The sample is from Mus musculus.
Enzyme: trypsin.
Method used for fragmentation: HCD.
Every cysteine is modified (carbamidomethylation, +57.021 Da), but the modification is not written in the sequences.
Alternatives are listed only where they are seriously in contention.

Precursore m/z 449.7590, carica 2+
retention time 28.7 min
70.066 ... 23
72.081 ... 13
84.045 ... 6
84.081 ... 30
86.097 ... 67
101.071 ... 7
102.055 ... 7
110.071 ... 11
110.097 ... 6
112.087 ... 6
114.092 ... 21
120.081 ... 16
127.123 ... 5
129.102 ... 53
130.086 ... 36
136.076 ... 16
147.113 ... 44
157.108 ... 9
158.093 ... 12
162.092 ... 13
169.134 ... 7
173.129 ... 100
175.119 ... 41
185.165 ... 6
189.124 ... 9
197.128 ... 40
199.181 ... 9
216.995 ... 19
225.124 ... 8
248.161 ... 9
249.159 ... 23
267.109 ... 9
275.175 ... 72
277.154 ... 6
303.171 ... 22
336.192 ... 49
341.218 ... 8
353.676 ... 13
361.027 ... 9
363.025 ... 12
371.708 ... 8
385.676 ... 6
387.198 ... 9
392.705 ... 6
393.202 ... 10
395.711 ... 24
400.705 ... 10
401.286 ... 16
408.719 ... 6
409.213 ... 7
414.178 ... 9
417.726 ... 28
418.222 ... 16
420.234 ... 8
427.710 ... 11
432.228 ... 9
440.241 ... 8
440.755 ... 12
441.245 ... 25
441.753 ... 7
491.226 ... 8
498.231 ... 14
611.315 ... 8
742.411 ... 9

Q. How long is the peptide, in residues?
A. Residues: 7.

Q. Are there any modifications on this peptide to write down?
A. Negative.

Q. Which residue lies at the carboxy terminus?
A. Arginine (R).

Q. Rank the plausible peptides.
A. {"RPEDLIR": "strong"}

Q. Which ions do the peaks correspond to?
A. {"70.066": "imm P", "84.045": "imm E-H2O", "86.097": "imm L/I", "102.055": "imm E", "112.087": "imm R-NH3", "157.108": "y(1)-H2O", "158.093": "y(1)-NH3", "175.119": "y(1)", "371.708": "y(6)++", "401.286": "y(3)", "440.755": "parent-H2O++", "441.245": "parent-NH3++", "498.231": "b(4)", "611.315": "b(5)", "742.411": "y(6)"}